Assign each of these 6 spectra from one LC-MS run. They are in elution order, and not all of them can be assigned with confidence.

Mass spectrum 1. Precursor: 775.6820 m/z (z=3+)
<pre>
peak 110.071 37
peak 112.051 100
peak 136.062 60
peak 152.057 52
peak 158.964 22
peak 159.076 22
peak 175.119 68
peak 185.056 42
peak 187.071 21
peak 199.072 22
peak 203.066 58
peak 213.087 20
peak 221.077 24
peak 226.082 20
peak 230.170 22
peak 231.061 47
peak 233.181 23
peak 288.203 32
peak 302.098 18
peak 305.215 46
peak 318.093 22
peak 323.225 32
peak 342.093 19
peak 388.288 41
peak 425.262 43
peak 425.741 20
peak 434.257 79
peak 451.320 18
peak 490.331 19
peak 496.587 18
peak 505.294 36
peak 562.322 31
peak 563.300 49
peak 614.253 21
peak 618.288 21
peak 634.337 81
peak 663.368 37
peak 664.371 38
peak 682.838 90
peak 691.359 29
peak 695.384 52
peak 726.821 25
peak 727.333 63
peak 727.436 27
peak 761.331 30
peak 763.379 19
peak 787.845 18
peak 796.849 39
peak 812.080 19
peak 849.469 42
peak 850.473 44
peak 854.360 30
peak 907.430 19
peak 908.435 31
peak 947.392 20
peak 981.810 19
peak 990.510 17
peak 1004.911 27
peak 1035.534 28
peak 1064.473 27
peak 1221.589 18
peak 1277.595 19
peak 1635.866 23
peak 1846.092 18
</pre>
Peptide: (tmtpro)-EEQT(ph)DTSDGESVTHHIR
ID confidence: possible, 50%
Other contenders: (tmtpro)-EEQTDT(ph)SDGESVTHHIR [unlikely, 35%]; (tmtpro)-EEQTDTS(ph)DGESVTHHIR [unlikely, 10%]
Same sequence; the site is what is uncertain.
Measured neutral mass: 2324.024 Da
Labelled peaks (best match): [(110.071, "imm. H"), (175.119, "y1"), (288.203, "y2"), (302.098, "internal DGE"), (305.215, "tag ion"), (425.262, "y3"), (434.257, "b1"), (562.322, "y4"), (563.300, "b2"), (663.368, "y5"), (691.359, "b3"), (727.333, "y13 2+"), (849.469, "y7"), (850.473, "y7 isotope"), (854.360, "b4-H2O"), (1035.534, "y9")]

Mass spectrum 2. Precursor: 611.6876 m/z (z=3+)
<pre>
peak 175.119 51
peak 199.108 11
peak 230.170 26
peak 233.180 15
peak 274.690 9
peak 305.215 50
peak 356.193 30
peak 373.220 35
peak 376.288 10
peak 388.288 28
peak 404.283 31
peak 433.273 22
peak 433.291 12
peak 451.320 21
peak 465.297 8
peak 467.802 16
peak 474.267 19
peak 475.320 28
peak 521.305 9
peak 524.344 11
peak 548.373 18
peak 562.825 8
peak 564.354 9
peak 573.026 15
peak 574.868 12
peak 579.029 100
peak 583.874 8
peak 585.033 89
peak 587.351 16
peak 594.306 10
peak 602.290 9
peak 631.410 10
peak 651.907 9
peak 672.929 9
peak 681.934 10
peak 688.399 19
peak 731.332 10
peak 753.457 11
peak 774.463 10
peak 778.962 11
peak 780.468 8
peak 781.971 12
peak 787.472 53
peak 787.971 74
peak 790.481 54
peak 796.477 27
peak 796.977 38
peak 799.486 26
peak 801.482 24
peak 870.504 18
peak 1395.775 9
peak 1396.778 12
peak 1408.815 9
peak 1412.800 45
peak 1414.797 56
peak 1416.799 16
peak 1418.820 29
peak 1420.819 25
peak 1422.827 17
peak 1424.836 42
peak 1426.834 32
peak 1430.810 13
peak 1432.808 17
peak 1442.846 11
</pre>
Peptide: (tmtpro)-QK(tmtpro)S(ph)LTLTPTR
ID confidence: confident, 99%
Formula: C65[13C]14H140N17[15N]4O25P; Theoretical neutral mass: 1832.0418 Da; Precursor error: -0.4 ppm; Measured neutral mass: 1832.041 Da; Order taken from the database: P8-T9
Labelled peaks: [(175.119, "y1"), (305.215, "tag ion"), (356.193, "y3-NH3"), (373.220, "y3"), (433.273, "b1"), (433.291, "b2 2+"), (467.802, "b3-H3PO4 2+"), (474.267, "y4"), (524.344, "b4-H3PO4 2+"), (574.868, "b5-H3PO4 2+"), (579.029, "parent-H3PO4 3+"), (587.351, "y5"), (631.410, "b6-H3PO4 2+"), (651.907, "y9-H3PO4 2+"), (681.934, "b7-H3PO4 2+"), (688.399, "y6"), (801.482, "y7"), (870.504, "y8-H3PO4")]

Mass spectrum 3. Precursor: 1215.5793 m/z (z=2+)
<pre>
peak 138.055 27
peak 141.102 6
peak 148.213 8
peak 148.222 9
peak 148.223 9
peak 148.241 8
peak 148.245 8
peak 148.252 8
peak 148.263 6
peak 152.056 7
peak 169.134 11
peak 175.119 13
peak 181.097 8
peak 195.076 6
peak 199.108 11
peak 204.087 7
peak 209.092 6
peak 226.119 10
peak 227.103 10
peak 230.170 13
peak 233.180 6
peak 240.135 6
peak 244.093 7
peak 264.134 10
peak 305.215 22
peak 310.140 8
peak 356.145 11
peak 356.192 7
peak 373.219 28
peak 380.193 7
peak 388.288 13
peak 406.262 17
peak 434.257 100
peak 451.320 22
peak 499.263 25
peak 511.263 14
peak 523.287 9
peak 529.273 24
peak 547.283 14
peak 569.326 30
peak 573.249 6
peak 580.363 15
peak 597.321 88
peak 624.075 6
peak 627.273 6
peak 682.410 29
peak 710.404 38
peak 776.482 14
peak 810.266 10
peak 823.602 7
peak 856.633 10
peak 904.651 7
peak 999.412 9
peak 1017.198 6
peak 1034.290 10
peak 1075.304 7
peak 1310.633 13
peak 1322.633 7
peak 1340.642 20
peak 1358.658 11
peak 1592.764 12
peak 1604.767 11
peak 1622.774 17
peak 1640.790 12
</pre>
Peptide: (tmtpro)-EYIPGQPPLS(ph)QSSDSSPTR
ID confidence: unlikely, 25%
Other contenders: (tmtpro)-EYIPGQPPLSQSS(ph)DSSPTR [unlikely, 25%]; (tmtpro)-EYIPGQPPLSQS(ph)SDSSPTR [unlikely, 20%]; (tmtpro)-EYIPGQPPLSQSSDSS(ph)PTR [unlikely, 15%]
Same sequence; the site is what is uncertain.
Measured neutral mass: 2429.144 Da
Labelled peaks (best match): [(175.119, "y1"), (181.097, "internal PT-H2O"), (199.108, "internal PT"), (226.119, "internal QP"), (305.215, "tag ion"), (356.192, "y3-NH3"), (373.219, "y3"), (380.193, "internal PGQP"), (406.262, "a1"), (434.257, "b1"), (529.273, "y5-H2O"), (547.283, "y5"), (569.326, "a2"), (597.321, "b2"), (682.410, "a3"), (710.404, "b3"), (1340.642, "y13-H3PO4"), (1622.774, "y16-H3PO4")]

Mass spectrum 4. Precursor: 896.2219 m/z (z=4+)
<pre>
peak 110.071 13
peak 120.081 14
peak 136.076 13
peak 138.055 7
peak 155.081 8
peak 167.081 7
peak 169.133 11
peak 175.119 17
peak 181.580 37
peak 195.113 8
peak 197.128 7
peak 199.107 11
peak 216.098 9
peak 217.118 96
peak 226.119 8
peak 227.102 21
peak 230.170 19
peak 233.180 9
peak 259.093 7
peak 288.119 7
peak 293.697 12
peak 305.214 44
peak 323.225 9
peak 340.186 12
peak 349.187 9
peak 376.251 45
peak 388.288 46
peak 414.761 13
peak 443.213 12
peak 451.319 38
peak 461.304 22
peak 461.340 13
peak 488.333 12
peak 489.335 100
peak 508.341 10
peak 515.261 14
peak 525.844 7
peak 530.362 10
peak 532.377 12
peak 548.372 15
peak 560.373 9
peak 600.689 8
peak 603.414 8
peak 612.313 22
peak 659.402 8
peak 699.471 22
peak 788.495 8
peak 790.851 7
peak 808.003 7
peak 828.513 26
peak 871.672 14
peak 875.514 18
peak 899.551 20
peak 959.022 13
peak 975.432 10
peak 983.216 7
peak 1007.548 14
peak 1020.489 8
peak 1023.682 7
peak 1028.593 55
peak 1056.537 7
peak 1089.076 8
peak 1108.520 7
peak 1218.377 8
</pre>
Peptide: (tmtpro)-ALPLEAEPPPGPPS(ph)PSVTTEGQAVK(tmtpro)PEPT
ID confidence: possible, 55%
Other contenders: (tmtpro)-ALPLEAEPPPGPPSPS(ph)VTTEGQAVK(tmtpro)PEPT [unlikely, 15%]; (tmtpro)-ALPLEAEPPPGPPSPSVT(ph)TEGQAVK(tmtpro)PEPT [unlikely, 10%]; (tmtpro)-ALPLEAEPPPGPPSPSVTT(ph)EGQAVK(tmtpro)PEPT [unlikely, 10%]
Same sequence; the site is what is uncertain.
Measured neutral mass: 3580.858 Da
Labelled peaks (best match): [(199.107, "y2-H2O"), (217.118, "y2"), (288.119, "internal TEG"), (305.214, "tag ion"), (340.186, "internal PLE"), (349.187, "internal PPPG"), (376.251, "b1"), (443.213, "y4"), (461.340, "a2"), (489.335, "b2"), (603.414, "internal AVK(tmtpro)"), (659.402, "internal K(tmtpro)PE"), (699.471, "b4"), (828.513, "b5"), (875.514, "y5"), (899.551, "b6"), (1028.593, "b7")]

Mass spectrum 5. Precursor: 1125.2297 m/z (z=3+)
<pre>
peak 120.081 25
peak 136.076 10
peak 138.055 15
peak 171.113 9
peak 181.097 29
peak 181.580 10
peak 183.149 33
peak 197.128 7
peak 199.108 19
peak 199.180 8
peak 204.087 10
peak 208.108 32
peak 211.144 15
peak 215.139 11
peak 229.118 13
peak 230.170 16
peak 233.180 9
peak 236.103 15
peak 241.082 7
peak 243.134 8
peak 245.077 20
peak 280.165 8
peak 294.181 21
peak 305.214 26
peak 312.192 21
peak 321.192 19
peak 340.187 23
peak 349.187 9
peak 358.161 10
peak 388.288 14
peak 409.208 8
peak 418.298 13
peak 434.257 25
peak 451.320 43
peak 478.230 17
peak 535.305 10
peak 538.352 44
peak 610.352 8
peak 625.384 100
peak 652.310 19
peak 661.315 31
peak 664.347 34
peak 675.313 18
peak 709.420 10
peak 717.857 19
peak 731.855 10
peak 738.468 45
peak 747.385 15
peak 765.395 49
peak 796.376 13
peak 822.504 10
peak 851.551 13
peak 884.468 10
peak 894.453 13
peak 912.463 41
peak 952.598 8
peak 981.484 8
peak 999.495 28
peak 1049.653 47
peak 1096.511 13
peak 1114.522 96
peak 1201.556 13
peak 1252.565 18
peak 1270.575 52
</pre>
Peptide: (tmtpro)-ETETFSDSS(ph)PIEIIDEFPTLISSK(tmtpro)
ID confidence: confident, 98%
Formula: C135[13C]14H236N27[15N]4O54P; Theoretical neutral mass: 3372.6763 Da; Precursor error: -2.7 ppm; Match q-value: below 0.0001; Measured neutral mass: 3372.667 Da; Order taken from the database: S9-F17
Labelled peaks: [(120.081, "imm. F"), (171.113, "internal PT-CO"), (181.097, "internal PT-H2O"), (183.149, "internal PI-CO"), (197.128, "internal TL-H2O"), (199.108, "internal PT"), (211.144, "internal PI"), (215.139, "internal TL"), (229.118, "internal ID"), (243.134, "internal IE"), (245.077, "internal DE"), (294.181, "internal PTL-H2O"), (305.214, "tag ion"), (312.192, "internal PTL"), (340.187, "internal PIE"), (358.161, "internal IDE"), (434.257, "b1"), (451.320, "y1"), (535.305, "b2"), (538.352, "y2"), (625.384, "y3"), (664.347, "b3"), (738.468, "y4"), (747.385, "b4-H2O"), (765.395, "b4"), (851.551, "y5"), (884.468, "a5"), (894.453, "b5-H2O"), (912.463, "b5"), (952.598, "y6"), (981.484, "b6-H2O"), (999.495, "b6"), (1049.653, "y7"), (1096.511, "b7-H2O"), (1114.522, "b7"), (1201.556, "b8"), (1270.575, "b9-H3PO4")]

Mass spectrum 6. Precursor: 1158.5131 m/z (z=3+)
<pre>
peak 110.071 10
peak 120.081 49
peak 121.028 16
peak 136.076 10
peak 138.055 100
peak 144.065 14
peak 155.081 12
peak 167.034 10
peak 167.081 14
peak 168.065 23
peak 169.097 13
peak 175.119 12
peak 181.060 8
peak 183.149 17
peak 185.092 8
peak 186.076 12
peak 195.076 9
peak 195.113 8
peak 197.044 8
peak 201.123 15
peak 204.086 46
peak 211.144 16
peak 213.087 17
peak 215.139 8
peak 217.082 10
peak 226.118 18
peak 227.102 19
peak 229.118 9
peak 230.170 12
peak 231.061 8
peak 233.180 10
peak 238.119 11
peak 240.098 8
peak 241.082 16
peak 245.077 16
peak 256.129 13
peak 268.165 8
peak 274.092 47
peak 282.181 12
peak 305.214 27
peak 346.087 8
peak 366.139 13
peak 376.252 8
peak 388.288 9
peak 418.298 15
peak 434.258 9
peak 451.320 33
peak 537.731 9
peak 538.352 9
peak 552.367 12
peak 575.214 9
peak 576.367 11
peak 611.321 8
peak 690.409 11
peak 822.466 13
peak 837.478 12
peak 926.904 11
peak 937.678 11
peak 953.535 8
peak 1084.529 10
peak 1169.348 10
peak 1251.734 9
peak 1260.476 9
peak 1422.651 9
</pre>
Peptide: (tmtpro)-GTLGGFGSVEEGPLSTGSSFILS(ph)SDDDDDDI
ID confidence: unlikely, 10%
Other contenders: (tmtpro)-GTLGGFGSVEEGPLSTGSSFILSS(ph)DDDDDDI [unlikely, 10%]; (tmtpro)-GTLGGFGSVEEGPLSTGSS(ph)FILSSDDDDDDI [unlikely, 10%]; (tmtpro)-GTLGGFGSVEEGPLSTGS(ph)SFILSSDDDDDDI [unlikely, 10%]
Same sequence; the site is what is uncertain.
Measured neutral mass: 3472.517 Da
Labelled peaks (best match): [(120.081, "imm. F"), (229.118, "y2-H2O"), (305.214, "tag ion"), (576.367, "b3"), (690.409, "b5"), (837.478, "b6")]

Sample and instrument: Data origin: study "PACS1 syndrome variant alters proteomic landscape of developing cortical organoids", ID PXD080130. Sample: Homo sapiens. Sample conditions: material: cortical organoids. Proteins were proteolysed with trypsin. The fragmentation method was HCD, and the measurements were made on Orbitrap Fusion Lumos.